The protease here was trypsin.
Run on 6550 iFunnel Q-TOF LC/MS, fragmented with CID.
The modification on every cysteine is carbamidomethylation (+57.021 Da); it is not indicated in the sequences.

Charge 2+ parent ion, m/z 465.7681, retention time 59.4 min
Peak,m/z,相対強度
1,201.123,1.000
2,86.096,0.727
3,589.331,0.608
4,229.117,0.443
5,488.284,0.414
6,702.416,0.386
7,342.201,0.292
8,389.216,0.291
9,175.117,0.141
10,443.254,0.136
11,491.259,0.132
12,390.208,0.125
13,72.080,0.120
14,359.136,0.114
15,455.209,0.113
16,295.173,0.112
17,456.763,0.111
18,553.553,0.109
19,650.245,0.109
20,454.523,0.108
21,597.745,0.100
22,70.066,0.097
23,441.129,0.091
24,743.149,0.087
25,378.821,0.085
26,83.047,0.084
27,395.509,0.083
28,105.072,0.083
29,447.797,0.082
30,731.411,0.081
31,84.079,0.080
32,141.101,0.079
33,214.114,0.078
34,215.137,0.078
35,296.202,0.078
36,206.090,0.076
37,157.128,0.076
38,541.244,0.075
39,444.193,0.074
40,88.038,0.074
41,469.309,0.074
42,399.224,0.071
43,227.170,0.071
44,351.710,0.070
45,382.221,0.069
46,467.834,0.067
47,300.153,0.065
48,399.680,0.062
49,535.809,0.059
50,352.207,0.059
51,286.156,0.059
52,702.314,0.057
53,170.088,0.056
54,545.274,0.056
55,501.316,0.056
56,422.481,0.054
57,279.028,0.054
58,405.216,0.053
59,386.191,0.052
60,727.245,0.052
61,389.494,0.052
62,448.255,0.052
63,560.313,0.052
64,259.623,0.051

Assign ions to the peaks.
m/z 175.12: y1
m/z 389.22: y3
m/z 488.28: y4
m/z 589.33: y5
m/z 295.17: y5^2+
m/z 702.42: y6
m/z 351.71: y6^2+
m/z 229.12: b2
m/z 342.20: b3
m/z 443.25: b4
m/z 88.04: a1
m/z 201.12: a2
m/z 456.76: precursor-H2O^2+
m/z 215.14: internal LT
m/z 72.08: imm V
m/z 86.10: imm L/I

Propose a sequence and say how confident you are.
1. DLLTVVDR, confident